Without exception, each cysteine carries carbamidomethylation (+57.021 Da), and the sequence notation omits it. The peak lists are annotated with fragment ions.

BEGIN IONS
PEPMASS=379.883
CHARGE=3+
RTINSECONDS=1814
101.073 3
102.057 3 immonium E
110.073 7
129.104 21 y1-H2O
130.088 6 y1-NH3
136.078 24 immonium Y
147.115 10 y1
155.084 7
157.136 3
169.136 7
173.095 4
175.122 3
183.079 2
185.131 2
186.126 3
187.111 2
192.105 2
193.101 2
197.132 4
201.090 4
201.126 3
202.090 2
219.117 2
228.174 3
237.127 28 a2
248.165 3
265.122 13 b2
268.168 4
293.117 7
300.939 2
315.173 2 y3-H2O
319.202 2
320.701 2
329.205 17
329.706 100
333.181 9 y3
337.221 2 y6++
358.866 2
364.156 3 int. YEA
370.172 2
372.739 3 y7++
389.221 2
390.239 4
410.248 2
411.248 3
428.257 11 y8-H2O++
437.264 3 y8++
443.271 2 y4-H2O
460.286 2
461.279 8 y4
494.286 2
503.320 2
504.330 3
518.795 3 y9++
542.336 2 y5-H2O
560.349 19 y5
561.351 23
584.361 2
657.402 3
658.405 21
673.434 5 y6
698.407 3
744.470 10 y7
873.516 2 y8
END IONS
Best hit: TYEAIVKGEK [99%]
Mods: none; Calculated mass: 1136.6077 Da; Backbone bonds with an ion: 8 of 9; Observed mass: 1136.627 Da; Stretches of unproven order: G8-E9

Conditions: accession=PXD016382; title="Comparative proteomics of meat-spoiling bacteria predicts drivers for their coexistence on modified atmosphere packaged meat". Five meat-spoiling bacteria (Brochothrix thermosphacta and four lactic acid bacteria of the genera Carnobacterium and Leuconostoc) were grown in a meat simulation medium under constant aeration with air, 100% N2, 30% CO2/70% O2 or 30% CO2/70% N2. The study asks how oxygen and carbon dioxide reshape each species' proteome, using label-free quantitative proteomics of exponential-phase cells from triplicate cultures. Conditions of this sample: material: bacterial cells; medium: meat simulation medium; time: exponential growth phase. Protease: trypsin. These are HCD spectra acquired on Q Exactive HF-X.